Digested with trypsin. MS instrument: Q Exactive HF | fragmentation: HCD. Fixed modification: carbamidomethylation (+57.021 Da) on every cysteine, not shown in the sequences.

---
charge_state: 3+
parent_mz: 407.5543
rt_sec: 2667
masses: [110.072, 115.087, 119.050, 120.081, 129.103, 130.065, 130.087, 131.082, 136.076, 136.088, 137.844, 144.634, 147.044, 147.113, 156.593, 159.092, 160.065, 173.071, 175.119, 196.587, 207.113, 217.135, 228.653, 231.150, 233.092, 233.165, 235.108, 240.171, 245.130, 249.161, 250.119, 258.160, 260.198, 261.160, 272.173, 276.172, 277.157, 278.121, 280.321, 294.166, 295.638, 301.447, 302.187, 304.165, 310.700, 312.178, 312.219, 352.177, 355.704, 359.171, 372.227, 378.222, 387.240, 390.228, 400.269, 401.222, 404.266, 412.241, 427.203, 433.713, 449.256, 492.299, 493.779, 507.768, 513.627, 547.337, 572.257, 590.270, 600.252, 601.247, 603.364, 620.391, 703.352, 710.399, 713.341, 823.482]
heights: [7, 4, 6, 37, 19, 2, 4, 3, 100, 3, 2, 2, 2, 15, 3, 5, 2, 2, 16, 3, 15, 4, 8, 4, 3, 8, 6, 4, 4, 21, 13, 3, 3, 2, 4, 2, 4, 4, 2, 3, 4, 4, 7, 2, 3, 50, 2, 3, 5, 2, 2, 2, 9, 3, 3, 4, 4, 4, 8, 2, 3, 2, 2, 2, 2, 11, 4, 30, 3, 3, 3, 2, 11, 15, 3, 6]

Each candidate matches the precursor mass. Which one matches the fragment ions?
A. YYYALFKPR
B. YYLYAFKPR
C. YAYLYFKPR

C

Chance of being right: 99%
What each peak is: 120.081 imm F, 136.076 imm Y, 175.119 y1, 207.113 a2, 235.108 b2, 272.173 y2, 355.704 y5^2, 400.269 y3, 412.241 y6^2, 493.779 y7^2, 547.337 y4, 710.399 y5, 823.482 y6
Probable second peptide in the scan: KKFPFNYIYDHR, charge 4, m/z 407.72; its peaks: 312.178 y2, 404.266 b3, 427.203 y3, 590.270 y4, 703.352 y5